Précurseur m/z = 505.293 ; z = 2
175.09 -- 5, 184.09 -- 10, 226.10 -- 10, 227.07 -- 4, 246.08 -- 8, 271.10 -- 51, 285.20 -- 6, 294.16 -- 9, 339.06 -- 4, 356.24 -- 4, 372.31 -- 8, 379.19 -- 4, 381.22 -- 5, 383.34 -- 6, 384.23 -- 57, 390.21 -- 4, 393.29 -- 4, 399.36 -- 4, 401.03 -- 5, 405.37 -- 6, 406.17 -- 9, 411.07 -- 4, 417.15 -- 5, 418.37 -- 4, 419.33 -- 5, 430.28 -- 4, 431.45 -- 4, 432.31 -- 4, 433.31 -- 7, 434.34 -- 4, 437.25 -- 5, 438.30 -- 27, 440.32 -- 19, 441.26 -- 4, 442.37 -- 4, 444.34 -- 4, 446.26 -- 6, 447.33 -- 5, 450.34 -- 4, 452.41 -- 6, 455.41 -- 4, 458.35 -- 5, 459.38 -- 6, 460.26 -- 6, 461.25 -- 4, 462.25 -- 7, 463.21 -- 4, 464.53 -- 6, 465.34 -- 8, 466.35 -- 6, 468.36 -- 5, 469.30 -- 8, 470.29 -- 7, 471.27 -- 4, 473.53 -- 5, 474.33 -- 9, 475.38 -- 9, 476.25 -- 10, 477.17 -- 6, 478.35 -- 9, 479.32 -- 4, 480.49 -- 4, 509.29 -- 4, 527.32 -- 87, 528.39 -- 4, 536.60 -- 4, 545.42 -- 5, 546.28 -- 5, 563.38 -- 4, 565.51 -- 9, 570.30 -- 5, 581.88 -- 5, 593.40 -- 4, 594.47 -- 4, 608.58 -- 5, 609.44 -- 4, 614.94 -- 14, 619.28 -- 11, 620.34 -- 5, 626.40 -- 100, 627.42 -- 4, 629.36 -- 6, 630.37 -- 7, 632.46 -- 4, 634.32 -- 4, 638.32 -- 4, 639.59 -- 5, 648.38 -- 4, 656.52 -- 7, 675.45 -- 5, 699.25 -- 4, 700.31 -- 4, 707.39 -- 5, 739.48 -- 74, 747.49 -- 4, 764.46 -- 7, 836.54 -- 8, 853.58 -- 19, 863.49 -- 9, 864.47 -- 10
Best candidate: [Carbamidomethyl]-VNLVSGHVK
Reliability: 70%
Not ruled out: none
Assignments: 383.34 y3; 440.32 y4; 527.32 y5; 626.40 y6; 739.48 y7; 853.58 y8; 271.10 b2; 384.23 b3; 570.30 b5; 764.46 b7; 863.49 b8; 509.29 y5-H2O; 465.34 b4-H2O; 356.24 a3; 441.26 y4 iso1; 528.39 y5 iso1

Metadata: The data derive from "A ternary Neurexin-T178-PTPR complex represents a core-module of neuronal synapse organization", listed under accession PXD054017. Organisms in this study: Mus musculus and Rattus norvegicus. Enzyme: trypsin. The fragment scans are low resolution (about ±0.5 m/z).